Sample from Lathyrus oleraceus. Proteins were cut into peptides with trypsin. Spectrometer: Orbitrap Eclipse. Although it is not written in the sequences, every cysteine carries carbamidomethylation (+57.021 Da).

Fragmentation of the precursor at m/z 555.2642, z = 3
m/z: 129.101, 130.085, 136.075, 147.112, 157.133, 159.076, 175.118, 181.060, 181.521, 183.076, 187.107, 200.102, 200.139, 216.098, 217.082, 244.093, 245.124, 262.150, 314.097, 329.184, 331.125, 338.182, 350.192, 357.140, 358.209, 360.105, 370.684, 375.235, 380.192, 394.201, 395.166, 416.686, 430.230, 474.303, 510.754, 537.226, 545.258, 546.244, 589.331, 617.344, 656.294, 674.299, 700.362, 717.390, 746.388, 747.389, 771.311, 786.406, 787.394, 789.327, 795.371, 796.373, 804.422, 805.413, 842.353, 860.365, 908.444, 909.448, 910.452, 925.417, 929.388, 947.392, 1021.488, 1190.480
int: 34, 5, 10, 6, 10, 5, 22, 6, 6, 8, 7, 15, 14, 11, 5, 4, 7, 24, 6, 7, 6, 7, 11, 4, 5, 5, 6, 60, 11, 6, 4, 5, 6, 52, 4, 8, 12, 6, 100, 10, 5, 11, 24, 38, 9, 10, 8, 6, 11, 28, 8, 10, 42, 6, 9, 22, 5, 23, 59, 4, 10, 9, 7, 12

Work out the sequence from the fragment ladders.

The 3+ precursor ion, m/z 555.2642, has neutral mass 1662.771 Da.

y fragments, read from the C-terminus, starting with one water and one proton (19.018):
y1 175.118: +156.100 = R
y2 262.150: +87.032 = S
y3 375.235: +113.085 = L/I
y4 474.303: +99.068 = V
y5 589.331: +115.028 = D
y6 717.390: +128.059 = Q
y7 804.422: +87.032 = S
The whole peptide (MH+) lies 859.36 above the last y ion, matching a gap (residues unknown)

In the b series, reading runs from the N-terminus and begins at a proton (1.007):
b2 200.139: +199.132 = maybe A + K; order not shown
b3 329.184: +129.045 = E
b4 430.230: +101.046 = T
b5 545.258: +115.028 = D
b6 674.299: +129.041 = E
b7 789.327: +115.028 = tentatively D
b8 860.365: +71.038 = A
b9 947.392: +87.027 = S
b11 1190.480: +243.088 = maybe D + Q, or E + N, or G + W; order not shown

Putting the steps together: (199.132 Da)ETDE(115.028 Da)ASQDVLSR. This is not a full sequence. Each L may be isoleucine.

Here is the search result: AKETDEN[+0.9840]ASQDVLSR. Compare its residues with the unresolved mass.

- AK: calculated 199.132, observed 199.132
- N[+0.9840]: calculated 115.027, observed 115.028
Peptide mass: 1662.770 Da (calculated).

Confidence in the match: very strong
Fragment annotation: 159.076 internal-AS, 175.118 y1, 200.139 b2, 216.098 internal-SQ, 217.082 internal-TD, 244.093 internal-QD, 245.124 y2-NH3, 262.150 y2, 329.184 b3, 331.125 internal-SQD, 350.192 y6-H2O²⁺, 358.209 y3-NH3, 360.105 internal-DEN[+0.9840], 375.235 y3, 394.201 y7-NH3²⁺, 395.166 b7²⁺, 430.230 b4, 474.303 y4, 545.258 b5, 589.331 y5, 656.294 b6-H2O, 674.299 b6, 700.362 y6-NH3, 717.390 y6, 771.311 b7-H2O, 786.406 y7-H2O, 787.394 y7-NH3, 789.327 b7, 804.422 y7, 842.353 b8-H2O, 860.365 b8, 929.388 b9-H2O, 947.392 b9, 1190.480 b11